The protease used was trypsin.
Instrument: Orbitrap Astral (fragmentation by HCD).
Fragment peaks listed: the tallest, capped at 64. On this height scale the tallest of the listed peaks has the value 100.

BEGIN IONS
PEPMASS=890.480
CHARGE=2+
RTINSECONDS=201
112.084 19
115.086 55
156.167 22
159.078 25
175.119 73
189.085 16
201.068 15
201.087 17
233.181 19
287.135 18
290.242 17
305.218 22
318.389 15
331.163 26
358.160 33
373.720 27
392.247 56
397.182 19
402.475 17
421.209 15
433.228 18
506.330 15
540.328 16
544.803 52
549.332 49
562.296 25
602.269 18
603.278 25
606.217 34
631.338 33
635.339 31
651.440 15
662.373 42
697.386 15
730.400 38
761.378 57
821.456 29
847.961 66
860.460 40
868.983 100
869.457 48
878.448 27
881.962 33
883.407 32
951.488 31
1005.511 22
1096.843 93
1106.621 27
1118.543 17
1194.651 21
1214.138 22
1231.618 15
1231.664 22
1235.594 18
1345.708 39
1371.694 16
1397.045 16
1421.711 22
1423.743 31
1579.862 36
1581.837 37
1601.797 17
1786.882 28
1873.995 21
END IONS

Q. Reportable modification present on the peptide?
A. Yes. What should be reported: a TMTpro tag on the N-terminus and citrullination on R2.

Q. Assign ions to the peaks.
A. 175.12 y1; 287.14 y2-NH3; 331.16 int(ATAS); 392.25 b1; 544.80 b8-H2O++; 549.33 b2; 761.38 y6; 881.96 precursor-NH3++; 1106.62 b8; 1118.54 y10; 1231.62 y11; 1371.69 y12-NH3

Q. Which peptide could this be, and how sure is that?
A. (+304.21)-SR(+0.98)LNATASLEQER (very likely, 90%)

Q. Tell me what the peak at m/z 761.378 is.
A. The peak at m/z 761.378 belongs to y6, i.e. the last 6 residues (SLEQER), charge 1+.

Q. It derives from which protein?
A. Wolframin (WFS1, O76024), residues 25 to 37.

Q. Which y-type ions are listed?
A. y1, y6, y10 and y11.

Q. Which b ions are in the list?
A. b1, b2 and b8.